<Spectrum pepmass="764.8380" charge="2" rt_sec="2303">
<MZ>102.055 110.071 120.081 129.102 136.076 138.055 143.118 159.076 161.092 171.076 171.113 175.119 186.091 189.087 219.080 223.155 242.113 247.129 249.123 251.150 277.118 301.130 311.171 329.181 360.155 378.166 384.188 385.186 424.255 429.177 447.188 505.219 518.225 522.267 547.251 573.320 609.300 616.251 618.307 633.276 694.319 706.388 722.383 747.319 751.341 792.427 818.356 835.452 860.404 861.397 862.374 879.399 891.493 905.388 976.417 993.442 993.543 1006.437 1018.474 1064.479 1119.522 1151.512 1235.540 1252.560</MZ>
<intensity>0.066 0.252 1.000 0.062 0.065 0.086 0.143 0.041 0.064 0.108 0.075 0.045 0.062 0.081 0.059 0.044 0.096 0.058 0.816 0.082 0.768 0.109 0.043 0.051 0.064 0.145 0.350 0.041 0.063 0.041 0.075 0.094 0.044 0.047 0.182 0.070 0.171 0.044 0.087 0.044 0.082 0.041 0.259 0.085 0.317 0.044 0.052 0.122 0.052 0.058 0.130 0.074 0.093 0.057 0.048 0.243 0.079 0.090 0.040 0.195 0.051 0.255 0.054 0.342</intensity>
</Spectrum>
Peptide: FETSANQGFYHID - 99%
Formula: C69H93N17O23 | Error: -1.0 ppm | Explained intensity: 72% | Bond coverage: 10 of 12 | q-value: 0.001 | Source protein: Glutamine synthetase (glnA, D6AXW4) | Protein positions: 140-152 | Taxon: Streptomyces albidoflavus | Specificity: one end was not made by the enzyme | Residues the ladder does not order: F1-E2, I12-D13
Fragment matches: 102.055 (imm. E), 110.071 (imm. H), 120.081 (imm. F), 136.076 (imm. Y), 159.076 (internal SA), 161.092 (internal TS-CO), 171.076 (internal TS-H2O), 189.087 (internal TS), 223.155 (internal HI-CO), 247.129 (y2), 249.123 (a2), 251.150 (internal HI), 277.118 (b2), 301.130 (internal YH), 360.155 (b3-H2O), 378.166 (b3), 384.188 (y3), 447.188 (b4-H2O), 505.219 (internal GFYH), 518.225 (b5-H2O), 547.251 (y4), 694.319 (y5), 751.341 (y6), 861.397 (y7-H2O), 862.374 (y7-NH3), 879.399 (y7), 976.417 (y8-NH3), 993.442 (y8), 1064.479 (y9), 1151.512 (y10), 1235.540 (y11-NH3), 1252.560 (y11)

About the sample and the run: The digest was prepared with trypsin. Spectra were acquired by HCD fragmentation; the instrument was Orbitrap Exploris 480.